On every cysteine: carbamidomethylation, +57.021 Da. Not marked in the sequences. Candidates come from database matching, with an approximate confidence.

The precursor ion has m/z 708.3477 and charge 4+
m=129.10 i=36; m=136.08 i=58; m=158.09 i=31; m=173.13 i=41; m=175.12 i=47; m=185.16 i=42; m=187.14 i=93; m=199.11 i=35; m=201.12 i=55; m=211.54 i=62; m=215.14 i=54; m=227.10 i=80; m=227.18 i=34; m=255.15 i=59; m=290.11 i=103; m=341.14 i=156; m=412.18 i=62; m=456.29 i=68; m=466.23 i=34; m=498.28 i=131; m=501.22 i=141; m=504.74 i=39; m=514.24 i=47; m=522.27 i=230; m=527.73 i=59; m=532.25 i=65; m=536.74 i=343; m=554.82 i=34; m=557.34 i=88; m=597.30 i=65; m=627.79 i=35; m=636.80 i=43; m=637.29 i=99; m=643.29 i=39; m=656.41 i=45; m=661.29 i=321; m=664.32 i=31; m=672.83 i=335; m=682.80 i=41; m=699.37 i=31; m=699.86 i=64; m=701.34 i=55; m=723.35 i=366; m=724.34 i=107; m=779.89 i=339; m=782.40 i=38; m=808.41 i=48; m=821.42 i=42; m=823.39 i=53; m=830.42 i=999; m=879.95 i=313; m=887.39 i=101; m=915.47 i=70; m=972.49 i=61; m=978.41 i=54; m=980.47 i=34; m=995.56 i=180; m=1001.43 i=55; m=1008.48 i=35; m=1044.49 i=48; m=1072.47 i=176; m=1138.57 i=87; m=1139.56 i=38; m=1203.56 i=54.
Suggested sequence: ERM[Oxidation]VEPENAVTITPLRPEDDYSPR [confident, 99%]
Calculated monoisotopic mass: 2829.3603 Da | Mass error: +0.5 ppm | Share of listed intensity explained: 78% | Bond coverage: 13 of 23 | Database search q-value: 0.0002 | Observed mass: 2829.362 Da | Residues the ladder does not order: E1-V4, P6-E7, P14-R16, P17-D19, Y21-P23
Fragment ions:
m=129.10 i=36 (unknown); m=136.08 i=58 (Imm-Y); m=158.09 i=31 (y(1)-NH3+); m=173.13 i=41 (int(VT-CO)); m=175.12 i=47 (y(1)+); m=185.16 i=42 (unknown); m=187.14 i=93 (int(TI-CO)); m=199.11 i=35 (int(TP)); m=201.12 i=55 (int(VT)); m=211.54 i=62 (unknown); m=215.14 i=54 (int(TI)); m=227.10 i=80 (int(EP)); m=227.18 i=34 (unknown); m=255.15 i=59 (y(2)-NH3+); m=290.11 i=103 (unknown); m=341.14 i=156 (int(PEN)); m=412.18 i=62 (int(PENA)); m=456.29 i=68 (unknown); m=466.23 i=34 (unknown); m=498.28 i=131 (unknown); m=501.22 i=141 (b(8)++); m=504.74 i=39 (unknown); m=514.24 i=47 (b(4)-H2O+); m=522.27 i=230 (y(4)+); m=527.73 i=59 (b(9)-H2O++); m=532.25 i=65 (b(4)+); m=536.74 i=343 (b(9)++); m=554.82 i=34 (unknown); m=557.34 i=88 (unknown); m=597.30 i=65 (b(5)-CH4SO+); m=627.79 i=35 (b(11)-H2O++); m=636.80 i=43 (b(11)++); m=637.29 i=99 (y(5)+); m=643.29 i=39 (b(5)-H2O+); m=656.41 i=45 (unknown); m=661.29 i=321 (b(5)+); m=664.32 i=31 (y(11)-NH3++); m=672.83 i=335 (y(11)++); m=682.80 i=41 (unknown); m=699.37 i=31 (unknown); m=699.86 i=64 (unknown); m=701.34 i=55 (unknown); m=723.35 i=366 (y(12)++); m=724.34 i=107 (unknown); m=779.89 i=339 (y(13)++); m=782.40 i=38 (unknown); m=808.41 i=48 (unknown); m=821.42 i=42 (y(14)-H2O++); m=823.39 i=53 (b(7)-CH4SO+); m=830.42 i=999 (y(14)++); m=879.95 i=313 (y(15)++); m=887.39 i=101 (b(7)+); m=915.47 i=70 (y(16)++); m=972.49 i=61 (y(17)++); m=978.41 i=54 (y(8)+); m=980.47 i=34 (unknown); m=995.56 i=180 (unknown); m=1001.43 i=55 (b(8)+); m=1008.48 i=35 (b(9)-CH4SO+); m=1044.49 i=48 (a(9)+); m=1072.47 i=176 (b(9)+); m=1138.57 i=87 (unknown); m=1139.56 i=38 (unknown); m=1203.56 i=54 (unknown).

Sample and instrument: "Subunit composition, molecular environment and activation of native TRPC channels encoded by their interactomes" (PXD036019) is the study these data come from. The study covers Mus musculus and Rattus norvegicus. The sample: material: brain plasma membrane-enriched fraction; genotype: TRPC1 knockout; treatment: affinity purification with anti-TRPC1 antibodies (1A+1B); extract: solubilised in ComplexioLyte CL-91. Protease for the digest: trypsin.